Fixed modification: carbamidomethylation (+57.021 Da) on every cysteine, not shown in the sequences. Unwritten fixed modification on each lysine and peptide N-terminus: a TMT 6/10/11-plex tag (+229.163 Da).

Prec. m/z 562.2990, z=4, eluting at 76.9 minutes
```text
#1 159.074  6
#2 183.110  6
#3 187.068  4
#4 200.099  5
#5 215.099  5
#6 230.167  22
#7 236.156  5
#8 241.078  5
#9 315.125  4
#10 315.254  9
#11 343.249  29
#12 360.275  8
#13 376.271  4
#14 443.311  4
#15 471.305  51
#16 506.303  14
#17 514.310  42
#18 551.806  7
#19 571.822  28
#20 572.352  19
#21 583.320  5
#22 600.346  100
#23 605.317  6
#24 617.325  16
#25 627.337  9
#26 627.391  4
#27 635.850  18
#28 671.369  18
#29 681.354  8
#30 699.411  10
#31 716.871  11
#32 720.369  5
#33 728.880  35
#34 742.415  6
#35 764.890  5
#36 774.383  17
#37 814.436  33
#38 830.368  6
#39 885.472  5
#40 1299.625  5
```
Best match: IQEVDAQMLRDICS(-h2o)K
Posterior probability: 0.90
Modifications: dehydration on S14
Elemental formula: C90[13C]8H166N24[15N]2O29S2
Matched intensity: 65%
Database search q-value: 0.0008
Protein match: Cytochrome b-c1 complex subunit 1, mitochondrial (Uqcrc1, Q9CZ13)
Neutral mass: 2245.167 Da
Stretches of unproven order: L9-D11, C13-S14
Annotated peaks: [(376.271, "y1 +K"), (605.317, "y3 +CS(-h2o)"), (551.806, "y7^2"), (617.325, "y8^2 +M"), (681.354, "y9^2 +Q"), (716.871, "y10^2 +A"), (774.383, "y11^2 +D"), (343.249, "b1 +I"), (471.305, "b2 +Q"), (600.346, "b3 +E"), (699.411, "b4 +V"), (814.436, "b5 +D"), (885.472, "b6 +A"), (764.890, "b11^2"), (583.320, "b3-17"), (315.254, "a1"), (443.311, "a2"), (572.352, "a3"), (159.074, "int(DA-28)"), (187.068, "int(DA)"), (200.099, "int(AQ)"), (215.099, "int(VD)"), (315.125, "int(DAQ)"), (230.167, "intact tag")]

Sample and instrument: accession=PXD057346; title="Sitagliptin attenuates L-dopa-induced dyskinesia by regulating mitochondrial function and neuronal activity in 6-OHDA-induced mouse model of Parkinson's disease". Sample origin: Mus musculus. Recorded for this sample: run type: fraction series; material: striatum; mixed conditions: vehicle + L-dopa and sitagliptin + L-dopa; fraction: fraction 03. Digest: trypsin. MS/MS on Orbitrap Exploris 240, fragmentation by HCD.